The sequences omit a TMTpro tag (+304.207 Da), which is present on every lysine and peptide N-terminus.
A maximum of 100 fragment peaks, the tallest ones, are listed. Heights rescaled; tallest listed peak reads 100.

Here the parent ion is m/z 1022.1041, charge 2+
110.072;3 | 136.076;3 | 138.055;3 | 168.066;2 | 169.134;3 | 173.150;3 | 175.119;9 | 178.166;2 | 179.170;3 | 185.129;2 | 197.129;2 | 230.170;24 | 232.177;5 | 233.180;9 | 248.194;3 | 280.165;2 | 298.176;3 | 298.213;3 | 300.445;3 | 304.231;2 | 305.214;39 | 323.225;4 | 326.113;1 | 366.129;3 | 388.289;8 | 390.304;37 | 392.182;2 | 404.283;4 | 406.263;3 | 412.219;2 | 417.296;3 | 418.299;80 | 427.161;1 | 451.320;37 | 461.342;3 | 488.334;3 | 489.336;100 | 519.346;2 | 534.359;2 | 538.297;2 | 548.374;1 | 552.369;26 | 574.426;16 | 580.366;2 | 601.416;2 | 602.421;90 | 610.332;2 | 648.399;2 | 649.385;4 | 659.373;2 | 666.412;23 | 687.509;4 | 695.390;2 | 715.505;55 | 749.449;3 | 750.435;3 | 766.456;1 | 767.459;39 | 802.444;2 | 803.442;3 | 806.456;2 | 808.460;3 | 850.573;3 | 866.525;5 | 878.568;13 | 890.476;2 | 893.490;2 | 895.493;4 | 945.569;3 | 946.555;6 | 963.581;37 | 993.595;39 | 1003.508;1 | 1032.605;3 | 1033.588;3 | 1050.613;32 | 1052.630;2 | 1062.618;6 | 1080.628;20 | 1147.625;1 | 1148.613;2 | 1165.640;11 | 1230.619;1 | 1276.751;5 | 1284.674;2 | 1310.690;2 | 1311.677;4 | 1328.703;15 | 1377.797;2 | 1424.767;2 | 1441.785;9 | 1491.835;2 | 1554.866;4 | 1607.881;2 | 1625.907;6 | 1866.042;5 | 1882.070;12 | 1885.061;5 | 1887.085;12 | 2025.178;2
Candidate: IAIIYDSPVTNTK
Posterior probability: 0.99
Next best: none in contention
Monoisotopic mass: 2042.1909 Da | Precursor error: +1.3 ppm | Intensity explained: 83% | Bonds covered: 12 of 12 | Source protein: Acyl-CoA synthetase short-chain family member 3, mitochondrial (ACSS3, Q9H6R3) | Protein positions: 129-141 | Species: Homo sapiens | Order not fixed by the main ion series: none
Peak annotations: y1 +K = 451.320; y2 +T = 552.369; y3 +N = 666.412; y4 +T = 767.459; y5 +V = 866.525; y6 +P = 963.581; y7 +S = 1050.613; y8 +D = 1165.640; y9 +Y = 1328.703; y10 +I = 1441.785; y11 +I = 1554.866; y12 +A = 1625.907; b1 +I = 418.299; b2 +A = 489.336; b3 +I = 602.421; b4 +I = 715.505; b5 +Y = 878.568; b6 +D = 993.595; b7 +S = 1080.628; b9 +PV = 1276.751; b10 +T = 1377.797; b11 +N = 1491.835; y2-H2O = 534.359; y3-H2O = 648.399; y3-NH3 = 649.385; y4-H2O = 749.449; y4-NH3 = 750.435; y6-H2O = 945.569; y6-NH3 = 946.555; y7-H2O = 1032.605; y7-NH3 = 1033.588; y8-H2O = 1147.625; y8-NH3 = 1148.613; y9-H2O = 1310.690; y9-NH3 = 1311.677; y10-NH3 = 1424.767; b7-H2O = 1062.618; a1 = 390.304; a2 = 461.342; a3 = 574.426; a4 = 687.509; a5 = 850.573; a7 = 1052.630; PV-CO internal = 169.134; AI internal = 185.129; PV internal = 197.129; PVT-H2O internal = 280.165; PVT internal = 298.176; AII internal = 298.213; YDS internal = 366.129; IYD internal = 392.182; PVTN internal = 412.219; Y immonium = 136.076; whole tag = 305.214

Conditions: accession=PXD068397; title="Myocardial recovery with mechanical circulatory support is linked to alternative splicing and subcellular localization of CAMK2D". The sample was prepared from Homo sapiens. The study seeks molecular signatures of myocardial recovery (reverse remodeling) after left ventricular assist device support in heart failure. Paired pre- and post-LVAD myocardial samples from responders and non-responders, plus non-failing control hearts, were profiled by RNA-seq and TMT proteomics and phosphoproteomics, with follow-up in rodent cardiomyocytes and engineered heart tissues. The peptides come from proteins digested with trypsin. The instrument was Q Exactive HF-X. Fragment m/z values are singly charged equivalents where a charge could be assigned, and as recorded otherwise.